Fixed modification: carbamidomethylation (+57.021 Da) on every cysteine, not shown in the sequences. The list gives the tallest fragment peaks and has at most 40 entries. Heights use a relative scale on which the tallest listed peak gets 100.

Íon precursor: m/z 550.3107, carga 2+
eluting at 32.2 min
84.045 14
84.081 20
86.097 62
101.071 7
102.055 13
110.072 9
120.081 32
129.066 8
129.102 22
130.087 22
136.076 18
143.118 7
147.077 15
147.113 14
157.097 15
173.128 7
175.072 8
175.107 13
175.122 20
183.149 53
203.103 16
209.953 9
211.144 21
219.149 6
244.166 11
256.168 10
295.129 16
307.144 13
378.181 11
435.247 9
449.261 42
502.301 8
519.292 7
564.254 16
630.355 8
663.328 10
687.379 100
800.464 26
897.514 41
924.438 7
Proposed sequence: TTPIGQVLDR
Probability: 0.99
Other candidates: none in contention
Modified residues: none | Chemical formula: C47H82N14O16 | Mass error: +3.2 ppm | Precursor neutral mass: 1098.607 Da | Order taken from the database: V7-D9
Annotation:
m/z 687.379: y6
m/z 86.097: immonium L/I
m/z 183.149: int PI-CO
m/z 449.261: y8++
m/z 897.514: y8
m/z 800.464: y7
m/z 211.144: int PI
m/z 175.122: y1
m/z 203.103: b2
m/z 84.045: immonium Q-NH3
m/z 175.107: a2
m/z 502.301: y4
m/z 630.355: y5
m/z 101.071: immonium Q

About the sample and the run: The sample was sourced from Toxoplasma gondii GT1. The study characterises Daughter Cell Scaffold proteins (DCS1, DCS2, PP2A-B2/DCS3) needed for cytokinetic abscission in Toxoplasma gondii tachyzoites. HA-tagged auxin-degradable strains and the parental Tir1 strain were used in anti-HA co-immunoprecipitations, with input and bound fractions analysed by mass spectrometry to find interacting partners. Tachyzoite lysates immunoprecipitated with anti-HA (Protein A beads); inputs urea/trypsin digested, IPs digested with iST kit (Trypsin/LysC); nanoLC C18 90 min gradient on Q Exactive HF, DDA top20 HCD. Experimental condition: material: tachyzoites. Enzyme: trypsin.